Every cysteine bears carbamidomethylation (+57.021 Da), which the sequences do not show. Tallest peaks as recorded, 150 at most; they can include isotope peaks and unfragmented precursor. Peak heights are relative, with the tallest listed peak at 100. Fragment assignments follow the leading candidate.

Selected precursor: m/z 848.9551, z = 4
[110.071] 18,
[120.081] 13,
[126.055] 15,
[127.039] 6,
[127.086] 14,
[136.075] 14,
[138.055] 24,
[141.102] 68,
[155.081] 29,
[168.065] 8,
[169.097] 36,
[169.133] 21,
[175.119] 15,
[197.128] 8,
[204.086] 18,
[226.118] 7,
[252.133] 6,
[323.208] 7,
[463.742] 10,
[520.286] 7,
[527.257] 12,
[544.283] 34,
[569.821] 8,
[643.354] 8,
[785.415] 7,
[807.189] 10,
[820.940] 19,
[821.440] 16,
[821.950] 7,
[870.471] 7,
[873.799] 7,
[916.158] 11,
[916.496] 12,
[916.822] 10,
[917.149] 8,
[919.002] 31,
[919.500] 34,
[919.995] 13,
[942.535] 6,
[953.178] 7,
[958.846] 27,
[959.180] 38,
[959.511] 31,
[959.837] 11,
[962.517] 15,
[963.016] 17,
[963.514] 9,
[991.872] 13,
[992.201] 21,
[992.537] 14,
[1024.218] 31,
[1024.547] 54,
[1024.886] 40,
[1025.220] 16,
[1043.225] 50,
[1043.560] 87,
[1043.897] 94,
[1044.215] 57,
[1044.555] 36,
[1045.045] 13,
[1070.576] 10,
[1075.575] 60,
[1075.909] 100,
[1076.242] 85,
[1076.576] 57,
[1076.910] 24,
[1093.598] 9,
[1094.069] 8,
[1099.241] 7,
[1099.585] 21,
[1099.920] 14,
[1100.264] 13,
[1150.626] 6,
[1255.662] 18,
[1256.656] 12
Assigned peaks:
- 175.119: y1
- 544.283: y5
- 643.354: y6
- 942.535: y9
- 1255.662: y12
- 785.415: y15^2+
- 820.940: y16^2+
- 870.471: y17^2+
- 919.002: y18^2+
- 962.517: y19^2+
- 916.158: y25^3+
- 958.846: y26^3+
- 991.872: y27^3+
- 1024.218: y28^3+
- 1043.225: y29^3+
- 1075.575: y30^3+
- 169.097: b2
- 527.257: y5-NH3
- 141.102: a2
- 127.086: int. PG-CO
- 155.081: int. PG
- 169.133: int. PV-CO
- 197.128: int. PV
- 226.118: int. APG
- 252.133: int. PGP
- 136.075: imm Y
- 821.440: y16^2+ 13C
- 916.496: y25^3+ 13C
- 919.500: y18^2+ 13C
- 919.995: y18^2+ 13C2
- 959.180: y26^3+ 13C
- 959.511: y26^3+ 13C2
- 959.837: y26^3+ 13C3
- 963.016: y19^2+ 13C
- 963.514: y19^2+ 13C2
- 992.201: y27^3+ 13C
- 992.537: y27^3+ 13C2
- 1024.547: y28^3+ 13C
- 1024.886: y28^3+ 13C2
- 1025.220: y28^3+ 13C3
- 1043.560: y29^3+ 13C
- 1043.897: y29^3+ 13C2
- 1075.909: y30^3+ 13C
- 1076.242: y30^3+ 13C2
- 1076.576: y30^3+ 13C3
- 1256.656: y12 13C
Interpretation: PAPGPVQQYRIVYSPVAGTRPSESIVVPGNTR, firm, 99%
Modifications: none | Formula: C151H242N44O45 | Monoisotopic mass: 3391.8001 Da | Mass error: -2.6 ppm | Backbone bonds with an ion: 16 of 31 | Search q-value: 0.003 | Protein match: Collagen alpha-1(XII) chain (Col12a1, Q60847) | Position in protein: 1958-1989 | Taxon: Mus musculus | Observed mass: 3391.791 Da | Order not shown by the fragments: P1-A2, Q8-Y13, G18-R20, P21-E23, S24-V26, P28-T31

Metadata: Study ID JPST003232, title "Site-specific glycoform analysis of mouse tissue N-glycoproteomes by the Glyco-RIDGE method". The sample was obtained from Mus musculus. The study maps site-specific N-glycoforms across six mouse tissues (kidney, liver, pancreas, spleen, stomach, testis) to compare glycan heterogeneity between tissues. It uses an MS1-based glycopeptide detection method (Glyco-RIDGE). Glycopeptides were desialylated and some were fractionated on reversed-phase (ODS) before LC-MS. Sample details: material: stomach. enzyme=trypsin. What were the spectra measured on? LTQ Orbitrap Velos.